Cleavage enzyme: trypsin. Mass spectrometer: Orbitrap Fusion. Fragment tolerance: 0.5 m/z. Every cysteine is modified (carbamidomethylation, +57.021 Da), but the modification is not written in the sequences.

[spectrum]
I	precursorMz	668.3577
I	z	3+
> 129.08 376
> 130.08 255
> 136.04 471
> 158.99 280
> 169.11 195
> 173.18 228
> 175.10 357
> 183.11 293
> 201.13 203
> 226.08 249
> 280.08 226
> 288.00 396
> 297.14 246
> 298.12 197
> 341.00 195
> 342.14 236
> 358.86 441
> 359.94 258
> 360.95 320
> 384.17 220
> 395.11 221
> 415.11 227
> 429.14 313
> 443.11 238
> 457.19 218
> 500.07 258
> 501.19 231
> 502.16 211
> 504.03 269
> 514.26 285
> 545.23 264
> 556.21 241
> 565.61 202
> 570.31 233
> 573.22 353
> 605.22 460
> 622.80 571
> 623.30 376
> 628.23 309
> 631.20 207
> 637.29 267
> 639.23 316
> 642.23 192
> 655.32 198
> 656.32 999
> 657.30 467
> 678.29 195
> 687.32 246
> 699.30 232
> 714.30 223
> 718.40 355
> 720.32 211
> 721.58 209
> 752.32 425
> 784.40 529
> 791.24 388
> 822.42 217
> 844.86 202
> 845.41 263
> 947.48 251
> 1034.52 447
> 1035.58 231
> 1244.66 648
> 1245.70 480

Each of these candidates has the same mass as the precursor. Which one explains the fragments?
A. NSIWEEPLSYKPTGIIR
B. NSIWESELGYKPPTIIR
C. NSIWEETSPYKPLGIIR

A

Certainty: 99%
Fragment matches:
y1: 175.10
y2: 288.00
y3(2+): 201.13
y5(2+): 280.08
y6: 656.32
y7: 784.40
y8: 947.48
y9: 1034.52
y11: 1244.66
y11(2+): 622.80
y12(2+): 687.32
y13(2+): 752.32
y14(2+): 845.41
y3-17: 384.17
y12-18(2+): 678.29
b3-18: 297.14
b12-17(2+) or b12-18(2+): 714.30
immonium Y: 136.04
immonium W: 158.99
y6 iso1: 657.30
y9 iso1: 1035.58
y11 iso1: 1245.70